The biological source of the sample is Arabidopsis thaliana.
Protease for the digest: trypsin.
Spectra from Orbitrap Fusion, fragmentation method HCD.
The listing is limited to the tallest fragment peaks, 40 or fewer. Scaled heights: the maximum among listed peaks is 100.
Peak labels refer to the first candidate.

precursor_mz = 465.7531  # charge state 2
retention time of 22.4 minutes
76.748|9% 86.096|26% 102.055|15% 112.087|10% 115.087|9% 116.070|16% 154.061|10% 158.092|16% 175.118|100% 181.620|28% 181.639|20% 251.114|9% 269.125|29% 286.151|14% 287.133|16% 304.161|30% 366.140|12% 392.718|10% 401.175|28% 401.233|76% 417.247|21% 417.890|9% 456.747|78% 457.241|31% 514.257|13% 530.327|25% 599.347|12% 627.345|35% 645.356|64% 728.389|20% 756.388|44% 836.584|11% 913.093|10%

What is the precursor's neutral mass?
Subtract 1.00728 from the m/z and multiply the result by 2: 929.492 Da.

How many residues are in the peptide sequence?
Peptide length = 7 residues.

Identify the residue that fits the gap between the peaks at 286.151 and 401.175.
The gap equals 115.024 and corresponds to aspartate (D), which has a residue mass of 115.027.

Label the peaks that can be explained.
175.118: y1 | 304.161: y2 | 417.247: y3 | 530.327: y4 | 645.356: y5 | 401.233: y6++ | 286.151: b2 | 401.175: b3 | 514.257: b4 | 627.345: b5 | 756.388: b6 | 158.092: y1-NH3 | 287.133: y2-NH3 | 392.718: y6-NH3++ | 269.125: b2-NH3 | 102.055: a1 | 599.347: a5 | 728.389: a6 | 456.747: p-H2O++ | 457.241: p-NH3++ | 86.096: imm. L/I | 112.087: imm. R-NH3

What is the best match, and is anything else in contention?
1. ERDLLER (confidence 98%)